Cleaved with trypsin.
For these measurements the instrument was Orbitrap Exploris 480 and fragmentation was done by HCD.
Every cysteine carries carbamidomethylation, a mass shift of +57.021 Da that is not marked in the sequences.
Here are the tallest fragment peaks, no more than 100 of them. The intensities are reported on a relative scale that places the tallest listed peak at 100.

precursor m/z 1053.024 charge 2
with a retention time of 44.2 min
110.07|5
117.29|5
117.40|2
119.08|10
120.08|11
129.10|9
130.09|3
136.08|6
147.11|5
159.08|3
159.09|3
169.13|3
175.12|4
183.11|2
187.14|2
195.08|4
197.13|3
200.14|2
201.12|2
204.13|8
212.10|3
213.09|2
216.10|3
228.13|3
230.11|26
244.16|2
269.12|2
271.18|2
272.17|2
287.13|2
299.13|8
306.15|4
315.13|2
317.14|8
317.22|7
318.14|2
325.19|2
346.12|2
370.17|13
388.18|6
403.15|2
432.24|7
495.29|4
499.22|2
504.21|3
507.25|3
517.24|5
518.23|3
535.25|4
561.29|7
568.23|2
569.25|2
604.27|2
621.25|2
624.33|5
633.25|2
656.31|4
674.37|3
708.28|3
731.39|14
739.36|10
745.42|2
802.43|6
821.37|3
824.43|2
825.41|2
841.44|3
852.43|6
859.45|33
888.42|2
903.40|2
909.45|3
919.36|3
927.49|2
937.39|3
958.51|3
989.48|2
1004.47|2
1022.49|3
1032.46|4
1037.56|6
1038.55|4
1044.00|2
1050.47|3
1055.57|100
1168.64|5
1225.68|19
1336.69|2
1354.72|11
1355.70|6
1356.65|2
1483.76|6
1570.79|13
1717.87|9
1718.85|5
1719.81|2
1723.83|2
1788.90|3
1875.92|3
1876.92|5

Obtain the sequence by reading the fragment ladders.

Neutral precursor mass: 2104.033 Da, from m/z 1053.024 at charge 2+.

Stepping through the y ions from the C-terminus, beginning from water plus a proton (19.018):
y1 147.11: +128.09 = K
y2 204.13: +57.02 = G
y3 317.22: +113.09 = L/I
y4 432.24: +115.02 = D
y5 561.29: +129.05 = E
y6 674.37: +113.08 = L/I
y7 731.39: +57.02 = G
y8 802.43: +71.04 = A
y9 859.45: +57.02 = G
y10 958.51: +99.06 = V
y11 1055.57: +97.06 = P
y12 1168.64: +113.07 = L/I
y13 1225.68: +57.04 = G
y14 1354.72: +129.04 = E
y15 1483.76: +129.04 = E
y16 1570.79: +87.03 = S
y17 1717.87: +147.08 = F
y18 1788.90: +71.03 = A
y19 1875.92: +87.02 = S
End of the y ladder to MH+: 229.12 = a gap (could be Q + T, in either order)

b series | from N-terminus | start H+ (1.007):
b2 230.11: +229.10 = a gap (could be Q + T, in either order)
b3 317.14: +87.03 = S
b4 388.18: +71.04 = A
b5 535.25: +147.07 = F
b? 937.39: +402.14 = a gap, left open
b? 1050.47: +113.08 = L/I

Result: {229.10}SAFSEEGLPVGAGLEDLGK, incomplete where a mass is shown. Leu and Ile weigh the same, so both are written L.

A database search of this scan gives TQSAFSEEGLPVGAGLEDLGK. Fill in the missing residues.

229.10 = TQ (calculated 229.106)
The peptide's calculated mass is 2104.032 Da.

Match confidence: 99%
Annotation: 120.08 immonium F | 129.10 y1-H2O | 130.09 y1-NH3 | 147.11 y1 | 159.08 internal-SA | 169.13 internal-PV-CO | 197.13 internal-PV | 204.13 y2 | 212.10 b2-H2O | 213.09 b2-NH3 | 216.10 internal-QS | 228.13 internal-VGA | 230.11 b2 | 269.12 internal-QSA-H2O | 287.13 internal-QSA | 299.13 b3-H2O | 306.15 internal-SAF | 317.14 b3 | 317.22 y3 | 325.19 internal-PVGA | 346.12 internal-SEE | 370.17 b4-H2O | 388.18 b4 | 403.15 internal-SEEG | 432.24 y4 | 495.29 internal-PVGAGL | 507.25 a5 | 517.24 b5-H2O | 535.25 b5 | 561.29 y5 | 604.27 b6-H2O | 674.37 y6 | 731.39 y7 | 802.43 y8 | 841.44 y9-H2O | 859.45 y9 | 937.39 b9 | 958.51 y10 | 1032.46 b10-H2O | 1037.56 y11-H2O | 1038.55 y11-NH3 | 1050.47 b10 | 1055.57 y11 | 1168.64 y12 | 1225.68 y13 | 1336.69 y14-H2O | 1354.72 y14 | 1356.65 b14-H2O | 1483.76 y15 | 1570.79 y16 | 1717.87 y17 | 1788.90 y18 | 1875.92 y19 | 1876.92 y19 iso1